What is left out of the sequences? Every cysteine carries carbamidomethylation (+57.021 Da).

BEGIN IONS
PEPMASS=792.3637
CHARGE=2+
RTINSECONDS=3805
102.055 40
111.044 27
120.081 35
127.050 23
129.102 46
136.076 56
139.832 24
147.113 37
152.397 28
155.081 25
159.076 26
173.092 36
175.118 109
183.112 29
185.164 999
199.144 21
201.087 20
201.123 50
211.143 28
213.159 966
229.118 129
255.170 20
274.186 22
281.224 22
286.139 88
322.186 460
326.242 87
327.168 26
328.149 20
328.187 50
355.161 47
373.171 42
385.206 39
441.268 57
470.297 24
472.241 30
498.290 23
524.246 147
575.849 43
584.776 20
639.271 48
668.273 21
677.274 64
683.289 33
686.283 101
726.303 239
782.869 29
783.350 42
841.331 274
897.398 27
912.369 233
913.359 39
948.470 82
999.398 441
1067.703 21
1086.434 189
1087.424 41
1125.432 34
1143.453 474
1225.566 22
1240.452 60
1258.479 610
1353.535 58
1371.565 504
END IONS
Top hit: LVLDGSSADSDSDFR [very high, 99%]
PTMs: none
Formula: C65H102N18O28
Calculated mass: 1582.7111 Da
Precursor error: +1.1 ppm
Explained intensity: 85%
Bonds covered: 12 of 14
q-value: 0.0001
Stretches of unproven order: L1-V2, S12-D13
Peak assignments: 120.081: imm. F | 159.076: internal-SA | 175.118: y1 | 185.164: a2 | 201.123: internal-LD-CO | 213.159: b2 | 229.118: internal-LD | 286.139: internal-LDG | 322.186: y2 | 326.242: b3 | 328.187: internal-VLD | 373.171: internal-LDGS | 385.206: internal-VLDG | 441.268: b4 | 470.297: a5 | 498.290: b5 | 524.246: y4 | 639.271: y5 | 677.274: y13-H2O^2 | 686.283: y13^2 | 726.303: y6 | 783.350: prec-H2O^2 | 841.331: y7 | 912.369: y8 | 999.398: y9 | 1086.434: y10 | 1125.432: y11-H2O | 1143.453: y11 | 1258.479: y12 | 1371.565: y13

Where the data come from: In terms of species, the sample is from Marchantia polymorpha. Recorded for this sample: run type: fraction series; material: thallus with rhizoids; pooled conditions: Tak-1, Tak-2, Mpfer-1, Mpmri-1; extract: strong cation exchange fractionation; fraction: SCX fraction 5. The protease here was trypsin. Fragmentation: HCD; instrument: Q Exactive Plus.